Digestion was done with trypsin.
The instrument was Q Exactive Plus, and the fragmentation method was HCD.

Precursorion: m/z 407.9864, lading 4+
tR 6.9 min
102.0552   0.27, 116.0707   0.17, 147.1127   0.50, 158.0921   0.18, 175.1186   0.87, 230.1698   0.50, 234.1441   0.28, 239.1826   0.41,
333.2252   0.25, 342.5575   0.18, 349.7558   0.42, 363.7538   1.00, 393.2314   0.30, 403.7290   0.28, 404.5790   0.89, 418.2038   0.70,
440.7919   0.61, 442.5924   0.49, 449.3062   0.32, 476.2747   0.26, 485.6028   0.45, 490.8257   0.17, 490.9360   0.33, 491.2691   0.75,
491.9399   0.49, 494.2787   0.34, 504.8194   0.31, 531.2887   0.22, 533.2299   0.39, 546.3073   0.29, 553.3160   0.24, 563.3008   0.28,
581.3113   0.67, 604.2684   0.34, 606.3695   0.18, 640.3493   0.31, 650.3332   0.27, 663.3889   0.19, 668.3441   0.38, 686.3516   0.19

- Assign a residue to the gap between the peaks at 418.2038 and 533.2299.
  A gap of 115.0261 fits aspartate (D), residue mass 115.0269.

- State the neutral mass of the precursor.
  From (m/z − 1.00728) × 4 we get 1627.916 Da.

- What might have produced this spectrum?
  (+229.16)-RK(+229.16)PGQADNER, probability 99%

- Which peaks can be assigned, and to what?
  [(363.7538, "b2-NH3++"), (404.5790, "b7+++"), (175.1186, "y1"), (418.2038, "y3"), (440.7919, "b4-NH3++"), (230.1698, "tag ion"), (442.5924, "b8+++"), (485.6028, "b9+++"), (533.2299, "y4"), (604.2684, "y5"), (449.3062, "b4++"), (504.8194, "b5-NH3++"), (403.7290, "precursor-NH3++++"), (102.0552, "immonium E"), (663.3889, "b8++"), (606.3695, "b7++"), (342.5575, "b5+++"), (158.0921, "y1-NH3")]

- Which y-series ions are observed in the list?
  y1, y3, y4 and y5.

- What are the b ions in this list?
  b4, b5, b7, b8 and b9.